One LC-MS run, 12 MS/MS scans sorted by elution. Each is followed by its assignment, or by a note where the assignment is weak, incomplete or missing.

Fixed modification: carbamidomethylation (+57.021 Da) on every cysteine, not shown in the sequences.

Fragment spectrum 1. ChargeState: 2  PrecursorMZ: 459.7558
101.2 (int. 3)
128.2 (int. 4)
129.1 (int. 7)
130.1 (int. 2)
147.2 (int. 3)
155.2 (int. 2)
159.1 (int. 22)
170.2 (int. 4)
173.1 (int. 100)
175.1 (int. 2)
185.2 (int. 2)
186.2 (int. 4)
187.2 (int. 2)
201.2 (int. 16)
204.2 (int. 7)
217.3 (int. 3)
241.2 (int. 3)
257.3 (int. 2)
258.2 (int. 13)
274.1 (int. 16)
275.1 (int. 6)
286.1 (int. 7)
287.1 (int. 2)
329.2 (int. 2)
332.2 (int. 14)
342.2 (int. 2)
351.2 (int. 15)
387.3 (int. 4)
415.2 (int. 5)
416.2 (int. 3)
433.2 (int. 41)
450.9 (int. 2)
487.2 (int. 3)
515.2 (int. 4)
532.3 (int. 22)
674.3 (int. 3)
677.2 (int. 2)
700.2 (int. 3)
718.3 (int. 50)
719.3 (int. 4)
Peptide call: TVWVTGAGK - very high
Modifications: none | Precursor error: -0.0 ppm | Share of listed intensity explained: 78%
Fragment matches: {"129.1": "y1-18", "147.2": "y1", "159.1": "Imm-W", "173.1": "a2", "186.2": "y2-18", "201.2": "b2", "204.2": "y2", "217.3": "y5^2", "258.2": "y3-17", "332.2": "y4", "387.3": "b3", "415.2": "y5-18", "433.2": "y5", "515.2": "y6-17", "532.3": "y6", "700.2": "y7-18", "718.3": "y7", "719.3": "y7 isotope"}

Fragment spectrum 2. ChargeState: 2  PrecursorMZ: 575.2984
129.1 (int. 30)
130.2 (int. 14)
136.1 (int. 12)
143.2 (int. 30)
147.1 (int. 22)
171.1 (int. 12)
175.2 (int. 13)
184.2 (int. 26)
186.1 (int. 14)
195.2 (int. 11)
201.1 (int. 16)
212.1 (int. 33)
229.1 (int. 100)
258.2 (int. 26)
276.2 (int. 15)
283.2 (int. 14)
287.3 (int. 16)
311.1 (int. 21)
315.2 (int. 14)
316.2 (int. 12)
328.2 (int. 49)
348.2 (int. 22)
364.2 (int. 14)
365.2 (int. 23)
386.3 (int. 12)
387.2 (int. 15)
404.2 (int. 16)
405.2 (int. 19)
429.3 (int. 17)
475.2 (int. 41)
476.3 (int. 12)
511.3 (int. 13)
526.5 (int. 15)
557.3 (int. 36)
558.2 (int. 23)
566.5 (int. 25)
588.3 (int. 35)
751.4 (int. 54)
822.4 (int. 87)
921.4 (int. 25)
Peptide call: NNVAYLAQEK - very high
Modifications: none | Precursor error: -0.3 ppm | Share of listed intensity explained: 64% | Protein: Virion structural protein (SPN3US_0154, G5DEP7) | Protein positions: 283-292
Fragment matches: {"129.1": "y1-18", "136.1": "Imm-Y", "147.1": "y1", "201.1": "a2", "212.1": "b2-17", "229.1": "b2", "258.2": "y2-18", "276.2": "y2", "311.1": "b3-17", "328.2": "b3", "386.3": "y3-18", "387.2": "y3-17", "404.2": "y3", "475.2": "y4", "476.3": "y4 isotope", "566.5": "p-18^2", "588.3": "y5", "751.4": "y6", "822.4": "y7", "921.4": "y8"}

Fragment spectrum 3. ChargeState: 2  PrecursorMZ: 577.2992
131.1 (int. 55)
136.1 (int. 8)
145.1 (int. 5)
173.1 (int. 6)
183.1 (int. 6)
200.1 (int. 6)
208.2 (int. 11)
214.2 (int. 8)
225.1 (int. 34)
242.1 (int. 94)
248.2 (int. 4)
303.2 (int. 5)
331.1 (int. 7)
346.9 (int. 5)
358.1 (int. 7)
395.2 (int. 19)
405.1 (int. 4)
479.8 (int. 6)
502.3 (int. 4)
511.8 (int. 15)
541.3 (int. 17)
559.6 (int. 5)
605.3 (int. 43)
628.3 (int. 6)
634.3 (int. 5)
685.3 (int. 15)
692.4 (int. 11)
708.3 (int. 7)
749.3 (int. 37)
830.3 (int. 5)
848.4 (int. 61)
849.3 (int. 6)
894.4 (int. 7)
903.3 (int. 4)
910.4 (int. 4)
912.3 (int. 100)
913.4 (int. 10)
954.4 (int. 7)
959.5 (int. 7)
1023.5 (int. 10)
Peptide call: LQYGSPIM(+15.99)TK - very high
Modifications: oxidation on M8 | Precursor error: -0.9 ppm | Share of listed intensity explained: 62% | Protein: Putative major capsid protein (SPN3US_0075, G5DEG8) | Protein positions: 464-473
Fragment matches: {"136.1": "Imm-Y", "214.2": "a2", "225.1": "b2-17", "242.1": "b2", "248.2": "y2", "303.2": "y5^2", "346.9": "y6^2", "395.2": "y3", "405.1": "b3", "511.8": "y9-18^2", "605.3": "y5", "628.3": "b6-18", "692.4": "y6", "749.3": "y7", "894.4": "y8-18", "912.3": "y8", "913.4": "y8 isotope", "1023.5": "y9-17"}

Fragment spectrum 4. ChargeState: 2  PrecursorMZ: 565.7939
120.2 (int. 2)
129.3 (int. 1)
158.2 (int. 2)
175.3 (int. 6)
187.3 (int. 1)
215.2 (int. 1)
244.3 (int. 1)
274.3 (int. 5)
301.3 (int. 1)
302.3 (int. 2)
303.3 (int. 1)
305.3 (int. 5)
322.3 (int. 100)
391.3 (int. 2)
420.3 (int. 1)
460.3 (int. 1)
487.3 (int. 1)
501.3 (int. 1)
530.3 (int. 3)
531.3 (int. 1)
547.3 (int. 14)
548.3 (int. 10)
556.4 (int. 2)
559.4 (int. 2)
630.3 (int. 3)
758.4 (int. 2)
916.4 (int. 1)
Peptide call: VDGTQAVADVR - high
Modifications: none | Precursor error: +0.4 ppm | Share of listed intensity explained: 12%
Fragment matches: {"158.2": "y1-17", "175.3": "y1", "274.3": "y2", "460.3": "y4", "501.3": "b5", "630.3": "y6", "758.4": "y7"}

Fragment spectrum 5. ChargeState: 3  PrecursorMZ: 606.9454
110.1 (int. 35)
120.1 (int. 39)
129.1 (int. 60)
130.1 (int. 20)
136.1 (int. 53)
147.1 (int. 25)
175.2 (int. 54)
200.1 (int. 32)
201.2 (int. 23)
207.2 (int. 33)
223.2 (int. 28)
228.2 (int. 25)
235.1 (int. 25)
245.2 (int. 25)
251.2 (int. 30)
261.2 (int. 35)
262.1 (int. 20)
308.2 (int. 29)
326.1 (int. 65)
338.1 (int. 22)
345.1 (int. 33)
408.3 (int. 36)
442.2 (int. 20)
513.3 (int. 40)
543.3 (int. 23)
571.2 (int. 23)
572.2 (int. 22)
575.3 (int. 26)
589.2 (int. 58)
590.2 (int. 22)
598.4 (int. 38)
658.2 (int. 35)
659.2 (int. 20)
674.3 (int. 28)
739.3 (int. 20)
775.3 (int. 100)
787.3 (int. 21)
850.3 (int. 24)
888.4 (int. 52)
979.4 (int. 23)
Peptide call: KSEPM(+15.99)LNDTESYFNK - very high
Modifications: oxidation on M5 | Precursor error: +0.1 ppm | Share of listed intensity explained: 40%
Fragment matches: {"120.1": "Imm-F", "129.1": "y1-18", "136.1": "Imm-Y", "147.1": "y1", "261.2": "y2", "345.1": "b3", "408.3": "y3", "442.2": "b4", "571.2": "y4 or b5-18", "589.2": "b5", "590.2": "b5 isotope", "658.2": "y5", "659.2": "y5 isotope", "787.3": "y6", "888.4": "y7"}

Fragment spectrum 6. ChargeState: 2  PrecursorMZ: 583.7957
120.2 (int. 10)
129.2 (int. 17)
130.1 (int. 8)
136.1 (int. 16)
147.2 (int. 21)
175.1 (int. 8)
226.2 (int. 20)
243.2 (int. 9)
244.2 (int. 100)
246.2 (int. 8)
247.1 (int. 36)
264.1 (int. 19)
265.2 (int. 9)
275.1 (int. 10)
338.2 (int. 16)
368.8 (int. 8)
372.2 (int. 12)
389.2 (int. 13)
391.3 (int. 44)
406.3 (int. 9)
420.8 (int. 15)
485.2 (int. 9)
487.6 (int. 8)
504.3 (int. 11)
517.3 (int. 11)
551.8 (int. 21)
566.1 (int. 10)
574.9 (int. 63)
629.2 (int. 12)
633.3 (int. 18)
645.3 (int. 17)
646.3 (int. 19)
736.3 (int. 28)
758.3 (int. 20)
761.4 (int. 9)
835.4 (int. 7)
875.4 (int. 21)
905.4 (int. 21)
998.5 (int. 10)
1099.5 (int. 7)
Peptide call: QYNQEIFPK - very high
Modifications: none | Precursor error: +0.1 ppm | Share of listed intensity explained: 69% | Protein: Putative DNA-directed RNA polymerase beta subunit 5 (SPN3US_0241, G5DEY4) | Protein positions: 455-463
Fragment matches: {"120.2": "Imm-F", "129.2": "y1-18", "136.1": "Imm-Y", "147.2": "y1", "226.2": "y2-18", "244.2": "y2", "264.1": "a2", "275.1": "b2-17", "372.2": "y6-18^2", "389.2": "b3-17", "391.3": "y3", "406.3": "b3", "504.3": "y4", "517.3": "b4-17", "574.9": "p-18^2", "633.3": "y5", "645.3": "b5-18", "646.3": "b5-17", "758.3": "b6-18", "761.4": "y6", "875.4": "y7", "905.4": "b7-18"}

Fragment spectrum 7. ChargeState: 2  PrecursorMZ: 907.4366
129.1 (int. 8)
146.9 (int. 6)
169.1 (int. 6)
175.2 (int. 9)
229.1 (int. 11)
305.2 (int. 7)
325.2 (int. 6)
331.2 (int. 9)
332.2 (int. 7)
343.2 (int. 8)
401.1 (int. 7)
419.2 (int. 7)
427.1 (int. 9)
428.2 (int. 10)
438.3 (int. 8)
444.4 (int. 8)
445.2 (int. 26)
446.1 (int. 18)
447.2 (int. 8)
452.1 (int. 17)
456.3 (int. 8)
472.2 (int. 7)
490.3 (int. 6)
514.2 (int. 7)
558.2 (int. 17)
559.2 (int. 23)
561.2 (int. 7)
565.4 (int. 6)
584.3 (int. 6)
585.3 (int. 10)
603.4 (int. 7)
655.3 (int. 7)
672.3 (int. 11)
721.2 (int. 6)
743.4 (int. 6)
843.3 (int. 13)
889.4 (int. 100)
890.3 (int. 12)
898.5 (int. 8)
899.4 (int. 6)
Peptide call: GTPVGPYDQMIAGHAGSR - high
Modifications: none | Precursor error: +0.5 ppm | Share of listed intensity explained: 10%
Fragment matches: {"175.2": "y1", "514.2": "y10^2", "584.3": "y6", "655.3": "y7", "672.3": "b7", "898.5": "p-18^2"}

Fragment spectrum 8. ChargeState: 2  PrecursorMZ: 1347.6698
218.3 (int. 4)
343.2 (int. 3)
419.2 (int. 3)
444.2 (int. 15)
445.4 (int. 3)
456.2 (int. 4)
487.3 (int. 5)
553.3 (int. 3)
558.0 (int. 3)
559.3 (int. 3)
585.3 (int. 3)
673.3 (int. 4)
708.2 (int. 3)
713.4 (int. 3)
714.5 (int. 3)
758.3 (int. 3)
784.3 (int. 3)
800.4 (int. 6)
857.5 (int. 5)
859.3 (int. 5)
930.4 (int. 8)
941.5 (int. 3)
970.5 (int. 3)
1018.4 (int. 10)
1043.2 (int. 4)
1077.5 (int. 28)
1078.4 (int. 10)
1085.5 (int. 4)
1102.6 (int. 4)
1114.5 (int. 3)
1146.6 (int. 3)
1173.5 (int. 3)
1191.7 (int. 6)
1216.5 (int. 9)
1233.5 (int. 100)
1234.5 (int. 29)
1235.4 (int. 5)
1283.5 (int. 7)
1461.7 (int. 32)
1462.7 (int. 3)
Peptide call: DELEGEHYEIFVVQKANKTTSEK - low; else VAEKMMQFLTLDGTFGNPASRSHR via the M+1 peak - very low
More than one sequence is compatible with the scan.
Fragment matches for the leading candidate: {"487.3": "b4", "673.3": "b6", "1085.5": "b9-17", "1102.6": "b9", "1461.7": "b12"}

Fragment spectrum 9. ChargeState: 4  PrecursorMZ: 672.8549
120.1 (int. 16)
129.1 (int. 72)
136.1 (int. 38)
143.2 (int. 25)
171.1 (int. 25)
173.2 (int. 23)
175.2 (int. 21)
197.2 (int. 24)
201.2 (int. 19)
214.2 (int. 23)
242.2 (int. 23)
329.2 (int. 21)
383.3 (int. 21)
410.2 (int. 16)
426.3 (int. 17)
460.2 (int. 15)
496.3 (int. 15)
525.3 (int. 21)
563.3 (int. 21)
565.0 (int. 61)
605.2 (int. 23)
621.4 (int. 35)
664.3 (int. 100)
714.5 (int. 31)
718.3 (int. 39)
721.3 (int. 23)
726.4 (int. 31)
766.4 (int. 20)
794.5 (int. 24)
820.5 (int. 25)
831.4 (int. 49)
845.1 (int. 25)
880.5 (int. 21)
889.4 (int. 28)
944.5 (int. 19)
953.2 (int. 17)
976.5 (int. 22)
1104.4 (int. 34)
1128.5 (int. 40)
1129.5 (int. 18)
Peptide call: LKPGGTLVYATCSVLPEENRDQIK - high
Modifications: only the fixed ones | Precursor error: -1.8 ppm | Share of listed intensity explained: 41%
Fragment matches: {"129.1": "y1-18", "136.1": "Imm-Y", "214.2": "a2", "242.2": "b2", "565.0": "y9^2", "621.4": "y10^2", "714.5": "y12^2", "766.4": "b8", "794.5": "y13^2", "820.5": "b16-18^2", "845.1": "y14^2", "880.5": "y15^2", "953.2": "y16-18^2", "1128.5": "y9", "1129.5": "y9 isotope"}

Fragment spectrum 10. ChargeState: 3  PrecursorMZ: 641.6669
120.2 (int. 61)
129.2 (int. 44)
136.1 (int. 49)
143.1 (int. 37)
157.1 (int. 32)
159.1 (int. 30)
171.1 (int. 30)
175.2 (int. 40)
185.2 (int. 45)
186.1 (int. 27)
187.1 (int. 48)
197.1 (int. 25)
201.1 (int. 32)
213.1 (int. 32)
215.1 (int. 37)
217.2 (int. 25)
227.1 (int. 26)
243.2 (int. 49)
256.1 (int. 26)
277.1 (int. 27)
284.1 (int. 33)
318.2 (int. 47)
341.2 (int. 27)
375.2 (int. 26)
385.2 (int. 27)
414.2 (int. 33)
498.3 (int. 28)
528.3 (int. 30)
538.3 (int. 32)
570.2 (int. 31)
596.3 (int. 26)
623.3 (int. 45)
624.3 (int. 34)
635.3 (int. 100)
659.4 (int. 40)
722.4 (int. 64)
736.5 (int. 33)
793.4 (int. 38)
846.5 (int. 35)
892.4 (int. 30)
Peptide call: AALELFEQEGLSPYLSR - very high
Modifications: none | Precursor error: +0.2 ppm | Share of listed intensity explained: 41%
Fragment matches: {"120.2": "Imm-F", "136.1": "Imm-Y", "143.1": "b2", "157.1": "y1-18", "175.2": "y1", "256.1": "b3", "318.2": "y5^2", "375.2": "y3", "385.2": "b4", "498.3": "b5", "538.3": "y4", "635.3": "y5", "722.4": "y6", "892.4": "y8"}

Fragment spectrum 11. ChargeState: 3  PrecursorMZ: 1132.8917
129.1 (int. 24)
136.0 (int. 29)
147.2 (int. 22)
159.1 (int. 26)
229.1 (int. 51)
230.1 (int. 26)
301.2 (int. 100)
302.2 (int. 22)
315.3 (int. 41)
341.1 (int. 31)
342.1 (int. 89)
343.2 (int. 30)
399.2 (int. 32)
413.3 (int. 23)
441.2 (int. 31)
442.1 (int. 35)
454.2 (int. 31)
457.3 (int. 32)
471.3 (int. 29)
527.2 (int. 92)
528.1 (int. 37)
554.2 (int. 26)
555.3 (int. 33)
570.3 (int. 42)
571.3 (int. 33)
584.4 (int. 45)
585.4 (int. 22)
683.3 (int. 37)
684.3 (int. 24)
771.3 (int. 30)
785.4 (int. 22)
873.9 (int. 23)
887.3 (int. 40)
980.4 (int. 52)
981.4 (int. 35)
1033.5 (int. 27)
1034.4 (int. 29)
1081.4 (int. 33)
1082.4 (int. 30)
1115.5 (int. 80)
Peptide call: VELVEIPTNDETNDNIVAYWTPDQLPEPGK - high
Modifications: none | Precursor error: +3.6 ppm | Share of listed intensity explained: 48%
Fragment matches: {"129.1": "y1-18", "136.0": "Imm-Y", "147.2": "y1", "159.1": "Imm-W", "229.1": "b2", "301.2": "y3", "342.1": "b3", "441.2": "b4", "527.2": "y5", "528.1": "y5 isotope", "570.3": "b5", "683.3": "b6", "785.4": "b14^2", "980.4": "y9", "981.4": "y9 isotope", "1081.4": "y10"}

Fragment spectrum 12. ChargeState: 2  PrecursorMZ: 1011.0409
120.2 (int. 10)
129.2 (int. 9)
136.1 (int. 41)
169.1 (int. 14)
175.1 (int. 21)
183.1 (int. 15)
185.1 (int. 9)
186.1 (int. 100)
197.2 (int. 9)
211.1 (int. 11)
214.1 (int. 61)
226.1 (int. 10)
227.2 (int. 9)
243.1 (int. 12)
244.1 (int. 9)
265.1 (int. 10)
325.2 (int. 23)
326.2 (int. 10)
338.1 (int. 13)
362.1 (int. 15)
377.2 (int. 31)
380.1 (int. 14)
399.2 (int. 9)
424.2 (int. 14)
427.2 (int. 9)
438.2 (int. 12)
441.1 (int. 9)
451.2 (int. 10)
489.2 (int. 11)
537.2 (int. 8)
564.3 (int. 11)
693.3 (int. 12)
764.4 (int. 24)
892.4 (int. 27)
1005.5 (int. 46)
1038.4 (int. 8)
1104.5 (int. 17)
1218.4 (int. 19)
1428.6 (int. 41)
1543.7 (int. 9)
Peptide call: NVYTDPLNVLQAELLYR - very high
Modifications: none | Precursor error: +2.1 ppm | Share of listed intensity explained: 65%
Fragment matches: {"136.1": "Imm-Y", "175.1": "y1", "186.1": "a2", "197.2": "b2-17", "214.1": "b2", "338.1": "y2", "377.2": "b3", "451.2": "y3", "564.3": "y4", "693.3": "y5", "764.4": "y6", "892.4": "y7", "1005.5": "y8", "1104.5": "y9", "1218.4": "y10", "1428.6": "y12", "1543.7": "y13"}

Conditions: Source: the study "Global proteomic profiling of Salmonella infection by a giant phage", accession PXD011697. Organism of origin: Salmonella phage SPN3US. Digested with trypsin. Acquired on Orbitrap Fusion Lumos. The fragment scans are low resolution (about ±0.5 m/z).